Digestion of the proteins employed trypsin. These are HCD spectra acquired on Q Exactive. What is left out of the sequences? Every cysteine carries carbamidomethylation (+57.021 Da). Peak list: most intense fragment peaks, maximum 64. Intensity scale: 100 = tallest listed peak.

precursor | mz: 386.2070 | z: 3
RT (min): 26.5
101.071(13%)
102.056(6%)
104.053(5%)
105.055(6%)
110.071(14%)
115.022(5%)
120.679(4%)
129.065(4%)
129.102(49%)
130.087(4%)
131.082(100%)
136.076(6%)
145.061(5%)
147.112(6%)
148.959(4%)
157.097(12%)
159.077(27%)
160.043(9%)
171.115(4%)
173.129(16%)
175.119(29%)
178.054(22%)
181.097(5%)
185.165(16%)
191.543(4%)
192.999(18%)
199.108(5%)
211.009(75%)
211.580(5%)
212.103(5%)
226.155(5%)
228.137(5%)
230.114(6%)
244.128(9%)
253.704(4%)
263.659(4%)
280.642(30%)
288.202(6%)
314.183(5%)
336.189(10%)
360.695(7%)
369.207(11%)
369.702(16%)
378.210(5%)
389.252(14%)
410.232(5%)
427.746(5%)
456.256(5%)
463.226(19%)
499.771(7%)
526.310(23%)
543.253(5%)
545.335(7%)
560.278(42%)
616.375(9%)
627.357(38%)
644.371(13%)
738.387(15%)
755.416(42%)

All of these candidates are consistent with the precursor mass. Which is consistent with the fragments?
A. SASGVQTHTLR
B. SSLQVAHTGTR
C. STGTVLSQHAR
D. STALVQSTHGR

SASGVQTHTLR, labeled A. Count of matched b and y ions: 13 for A, 1 for B, 2 for C and 1 for D.

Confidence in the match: near certain, 99%
Peaks accounted for: 101.07 (Q immonium), 110.07 (H immonium), 129.10 (internal GV-CO), 131.08 (a2), 145.06 (internal SG), 157.10 (internal GV), 159.08 (b2), 175.12 (y1), 212.10 (internal QT-H2O), 228.14 (internal VQ), 230.11 (internal QT), 244.13 (internal SGV), 263.66 (y4++), 288.20 (y2), 314.18 (y5++), 369.21 (y6-H2O++), 369.70 (y6-NH3++), 378.21 (y6++), 389.25 (y3), 427.75 (y7++), 456.26 (y8++), 499.77 (y9++), 526.31 (y4), 627.36 (y5), 738.39 (y6-NH3), 755.42 (y6)